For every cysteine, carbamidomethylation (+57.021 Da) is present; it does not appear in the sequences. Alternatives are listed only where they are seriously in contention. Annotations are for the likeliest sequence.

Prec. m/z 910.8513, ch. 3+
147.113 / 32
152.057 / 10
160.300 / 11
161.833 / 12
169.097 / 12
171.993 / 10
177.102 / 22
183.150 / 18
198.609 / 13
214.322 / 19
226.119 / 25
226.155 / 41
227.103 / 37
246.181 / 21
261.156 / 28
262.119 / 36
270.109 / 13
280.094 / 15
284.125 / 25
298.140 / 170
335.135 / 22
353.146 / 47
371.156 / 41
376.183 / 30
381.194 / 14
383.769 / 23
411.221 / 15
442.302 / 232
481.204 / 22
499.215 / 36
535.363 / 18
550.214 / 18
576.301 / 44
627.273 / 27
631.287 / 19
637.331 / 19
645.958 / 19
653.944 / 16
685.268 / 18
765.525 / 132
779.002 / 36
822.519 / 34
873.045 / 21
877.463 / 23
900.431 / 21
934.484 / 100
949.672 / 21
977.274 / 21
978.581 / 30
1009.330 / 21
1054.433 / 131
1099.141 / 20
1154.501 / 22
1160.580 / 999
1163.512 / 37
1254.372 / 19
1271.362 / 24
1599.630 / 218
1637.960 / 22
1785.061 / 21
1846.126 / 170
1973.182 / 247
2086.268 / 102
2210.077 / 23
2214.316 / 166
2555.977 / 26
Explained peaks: y18 = 1973.182 | y4 = 442.302 | y20 = 2214.316 | y7 = 765.525 | y19 = 2086.268 | b4-H2O = 371.156 | b5-H2O = 499.215 | y1 = 147.113 | y18-NH3++ = 978.581 | b6-H2O = 627.273 | y2 = 246.181 | internal PKPLV = 535.363 | b3-H2O = 270.109
ID: EGTTQQLQTTSPKPLVQQPILPVVK
Confidence: fairly confident, 90%
Also possible: none in contention
Mods: none; Calculated monoisotopic mass: 2729.5327 Da; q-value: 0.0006; Source protein: RNA-binding protein 26 (Rbm26, E9PYZ7); Taxon: Mus musculus

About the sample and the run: Origin (species): Mus musculus. Desthiobiotinylated in vitro transcribed RNA probes on streptavidin beads incubated with differentiated CAD or N2a cell lysate; eluates TCA-precipitated, microwave-assisted trypsin digestion; nanoAcquity UPLC with Q Exactive, HCD; MaxQuant label-free. Experimental condition: material: RNA pull-down eluate from differentiated neuronal cell lysate; extract: desthiobiotinylated RNA affinity purification. Digestion protease: trypsin. Recorded on Q Exactive HF. Charge deconvolution was applied to those fragments whose charge was readable.